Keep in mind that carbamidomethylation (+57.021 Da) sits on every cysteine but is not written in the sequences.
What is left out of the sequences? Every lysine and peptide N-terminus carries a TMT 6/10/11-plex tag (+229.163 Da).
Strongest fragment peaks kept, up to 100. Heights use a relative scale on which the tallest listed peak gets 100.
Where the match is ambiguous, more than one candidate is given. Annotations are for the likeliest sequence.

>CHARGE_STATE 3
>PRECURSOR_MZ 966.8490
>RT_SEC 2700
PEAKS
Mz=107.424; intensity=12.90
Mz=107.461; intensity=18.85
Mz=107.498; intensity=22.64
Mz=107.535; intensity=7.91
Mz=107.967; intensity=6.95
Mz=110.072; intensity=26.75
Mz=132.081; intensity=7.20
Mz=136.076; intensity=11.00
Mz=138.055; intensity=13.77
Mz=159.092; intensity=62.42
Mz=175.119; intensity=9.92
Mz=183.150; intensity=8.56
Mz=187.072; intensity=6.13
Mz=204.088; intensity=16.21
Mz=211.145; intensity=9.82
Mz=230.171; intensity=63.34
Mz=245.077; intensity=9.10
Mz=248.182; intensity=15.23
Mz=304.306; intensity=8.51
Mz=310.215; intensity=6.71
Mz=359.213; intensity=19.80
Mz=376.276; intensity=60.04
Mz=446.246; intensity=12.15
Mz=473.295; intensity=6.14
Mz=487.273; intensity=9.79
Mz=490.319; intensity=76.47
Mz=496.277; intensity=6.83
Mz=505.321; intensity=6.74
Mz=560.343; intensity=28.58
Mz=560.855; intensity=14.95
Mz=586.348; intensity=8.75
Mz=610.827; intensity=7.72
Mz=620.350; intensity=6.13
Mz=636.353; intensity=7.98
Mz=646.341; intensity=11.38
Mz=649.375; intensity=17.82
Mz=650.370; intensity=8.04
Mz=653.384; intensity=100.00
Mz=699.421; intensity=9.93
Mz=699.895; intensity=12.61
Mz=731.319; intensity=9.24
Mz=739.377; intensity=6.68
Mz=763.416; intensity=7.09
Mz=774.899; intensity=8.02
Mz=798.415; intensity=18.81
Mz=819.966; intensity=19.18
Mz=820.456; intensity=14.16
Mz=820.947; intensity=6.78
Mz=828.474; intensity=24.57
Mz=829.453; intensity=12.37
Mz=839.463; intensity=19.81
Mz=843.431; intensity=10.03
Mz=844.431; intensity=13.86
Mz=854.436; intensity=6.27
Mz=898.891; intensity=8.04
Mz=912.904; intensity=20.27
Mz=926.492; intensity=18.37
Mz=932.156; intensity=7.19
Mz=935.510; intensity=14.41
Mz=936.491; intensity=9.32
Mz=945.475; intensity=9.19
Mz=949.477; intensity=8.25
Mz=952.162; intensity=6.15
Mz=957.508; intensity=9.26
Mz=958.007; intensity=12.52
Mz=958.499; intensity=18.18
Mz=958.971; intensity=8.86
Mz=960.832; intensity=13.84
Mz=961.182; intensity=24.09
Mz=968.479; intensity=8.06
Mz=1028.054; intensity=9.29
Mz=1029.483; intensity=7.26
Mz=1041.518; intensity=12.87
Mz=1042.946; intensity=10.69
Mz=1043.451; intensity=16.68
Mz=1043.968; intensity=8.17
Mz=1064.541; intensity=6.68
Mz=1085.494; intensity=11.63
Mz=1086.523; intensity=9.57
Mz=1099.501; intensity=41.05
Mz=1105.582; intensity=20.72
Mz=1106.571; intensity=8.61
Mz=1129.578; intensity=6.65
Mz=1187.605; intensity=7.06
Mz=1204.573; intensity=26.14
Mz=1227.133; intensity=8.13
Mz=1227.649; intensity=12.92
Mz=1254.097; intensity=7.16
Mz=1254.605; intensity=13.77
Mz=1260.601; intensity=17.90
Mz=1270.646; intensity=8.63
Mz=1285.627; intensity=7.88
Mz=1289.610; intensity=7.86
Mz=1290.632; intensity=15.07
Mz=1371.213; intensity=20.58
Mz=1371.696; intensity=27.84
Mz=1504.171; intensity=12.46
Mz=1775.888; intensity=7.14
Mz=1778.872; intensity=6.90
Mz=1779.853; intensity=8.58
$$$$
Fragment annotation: 376.28 y1 | 505.32 y2 | 560.34 y5(2+) | 763.42 y8(2+) | 819.97 y9(2+) | 1028.05 y13(2+) | 1227.13 y17(2+) | 1270.65 y18(2+) | 359.21 b1 | 446.25 b2 | 844.43 b6 | 957.51 b7 | 1260.60 b10 | 1779.85 b14 | 960.83 precursor-18(3+) | 961.18 precursor-17(3+) | 136.08 imm Y | 230.17 whole tag
Ranking:
  ESPVSDLTSDLYQDKQEEK	0.99
Precursor mass error: +4.7 ppm; Backbone bonds with an ion: 9 of 18; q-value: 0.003; Source protein: Microtubule-associated protein 1B (Map1b, P15205); Location: 1435-1453; Protein's organism: Rattus norvegicus; Neutral mass: 2897.525 Da

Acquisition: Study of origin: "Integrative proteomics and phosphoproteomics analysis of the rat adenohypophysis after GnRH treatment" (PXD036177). This sample is of Rattus norvegicus origin. Recorded for this sample: material: adenohypophysis; multiplexed conditions: negative control and GnRH (gonadorelin) treated. Enzymatic digestion was performed using trypsin. Instrument = Q Exactive HF; fragmentation = HCD.